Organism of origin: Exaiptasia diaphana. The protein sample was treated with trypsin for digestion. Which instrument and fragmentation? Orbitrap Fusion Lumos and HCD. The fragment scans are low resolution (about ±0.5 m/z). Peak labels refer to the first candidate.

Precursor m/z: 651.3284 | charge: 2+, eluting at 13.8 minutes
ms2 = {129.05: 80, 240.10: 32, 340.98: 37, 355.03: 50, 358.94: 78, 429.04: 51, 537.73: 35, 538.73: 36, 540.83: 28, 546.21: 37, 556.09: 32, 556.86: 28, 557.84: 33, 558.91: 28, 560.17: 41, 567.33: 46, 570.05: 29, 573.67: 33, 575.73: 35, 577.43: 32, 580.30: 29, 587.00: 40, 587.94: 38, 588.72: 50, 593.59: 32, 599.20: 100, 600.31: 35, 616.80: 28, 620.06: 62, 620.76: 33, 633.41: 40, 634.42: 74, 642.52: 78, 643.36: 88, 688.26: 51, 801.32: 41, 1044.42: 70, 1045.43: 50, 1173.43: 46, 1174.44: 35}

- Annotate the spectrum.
  y4 (560.17), y5 +Q (688.26), y6 +I (801.32), y8 +NE (1044.42), y9 +E (1173.43), b2-H2O (240.10), b3-NH3 (355.03), p-H2O 2+ (642.52), y8 isotope (1045.43), y9 isotope (1174.44)

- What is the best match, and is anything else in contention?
  KENEIQEQQR - 0.99

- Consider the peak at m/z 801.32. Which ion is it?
  The ion observed at m/z 801.32 is y6. It represents the last 6 residues (IQEQQR), charge 1+.